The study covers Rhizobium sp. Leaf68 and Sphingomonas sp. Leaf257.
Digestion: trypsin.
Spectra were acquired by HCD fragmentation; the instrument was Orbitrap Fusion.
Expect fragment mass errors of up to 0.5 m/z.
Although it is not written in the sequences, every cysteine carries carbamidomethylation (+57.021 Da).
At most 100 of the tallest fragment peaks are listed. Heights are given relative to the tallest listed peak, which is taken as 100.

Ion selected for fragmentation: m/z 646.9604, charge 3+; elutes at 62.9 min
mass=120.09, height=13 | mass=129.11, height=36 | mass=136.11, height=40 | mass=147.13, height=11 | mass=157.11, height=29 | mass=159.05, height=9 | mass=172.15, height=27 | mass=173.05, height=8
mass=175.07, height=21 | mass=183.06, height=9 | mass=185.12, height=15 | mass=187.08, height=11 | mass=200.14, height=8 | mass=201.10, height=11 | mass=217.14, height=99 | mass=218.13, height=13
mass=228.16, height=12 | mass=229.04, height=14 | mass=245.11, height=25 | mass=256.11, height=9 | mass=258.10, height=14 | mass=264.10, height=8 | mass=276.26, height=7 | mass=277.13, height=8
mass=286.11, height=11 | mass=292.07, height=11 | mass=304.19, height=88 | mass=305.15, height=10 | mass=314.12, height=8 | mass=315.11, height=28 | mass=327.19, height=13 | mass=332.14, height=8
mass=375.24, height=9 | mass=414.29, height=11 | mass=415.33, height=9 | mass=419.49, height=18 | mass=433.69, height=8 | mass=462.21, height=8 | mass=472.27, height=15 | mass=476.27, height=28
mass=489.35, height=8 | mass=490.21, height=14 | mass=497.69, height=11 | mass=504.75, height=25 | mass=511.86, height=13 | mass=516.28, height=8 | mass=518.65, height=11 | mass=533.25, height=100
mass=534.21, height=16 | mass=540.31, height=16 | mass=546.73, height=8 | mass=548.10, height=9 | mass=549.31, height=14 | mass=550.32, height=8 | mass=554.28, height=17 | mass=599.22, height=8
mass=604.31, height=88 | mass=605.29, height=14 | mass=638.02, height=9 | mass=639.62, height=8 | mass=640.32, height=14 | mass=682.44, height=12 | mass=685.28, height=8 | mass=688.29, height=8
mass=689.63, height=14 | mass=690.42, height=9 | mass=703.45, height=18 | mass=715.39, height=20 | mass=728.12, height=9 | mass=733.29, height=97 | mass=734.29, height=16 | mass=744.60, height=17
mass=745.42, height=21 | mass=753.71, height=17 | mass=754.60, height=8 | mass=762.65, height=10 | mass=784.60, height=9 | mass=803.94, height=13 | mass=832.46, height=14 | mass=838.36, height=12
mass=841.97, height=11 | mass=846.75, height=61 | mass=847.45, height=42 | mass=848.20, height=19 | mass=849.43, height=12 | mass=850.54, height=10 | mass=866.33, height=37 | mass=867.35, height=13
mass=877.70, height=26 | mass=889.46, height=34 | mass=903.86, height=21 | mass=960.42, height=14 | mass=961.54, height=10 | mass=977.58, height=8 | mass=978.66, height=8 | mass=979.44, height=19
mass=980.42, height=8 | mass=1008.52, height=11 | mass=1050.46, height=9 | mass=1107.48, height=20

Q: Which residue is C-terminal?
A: That is arginine (R).

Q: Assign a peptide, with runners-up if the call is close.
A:
1) AMHDTFYLAGVEAGGDER	almost certain

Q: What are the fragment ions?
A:
533.25	y(5)
733.29	y(7)
304.19	y(2)
604.31	y(6)
136.11	immonium Y
866.33	b(7)
889.46	y(9)
157.11	y(1)-18
476.27	y(4)
175.07	y(1) or a(2)
1107.48	b(10)
979.44	b(8)
554.28	b(10)(2+)
534.21	y(5) 13C
734.29	y(7) 13C
185.12	b(2)-18
605.29	y(6) 13C
832.46	y(8)
960.42	y(10)
490.21	b(8)(2+)
867.35	b(7) 13C
120.09	immonium F
228.16	b(4)(2+)
838.36	a(7)
961.54	y(10) 13C
1050.46	b(9)
685.28	b(6)-18
433.69	b(7)(2+)
516.28	y(5)-17
980.42	b(8) 13C

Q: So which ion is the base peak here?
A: m/z 533.25 is y(5): the last 5 residues (GGDER), charge 1+.

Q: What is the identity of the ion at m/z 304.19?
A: The ion y(2) accounts for m/z 304.19: the last 2 residues (ER), charge 1+.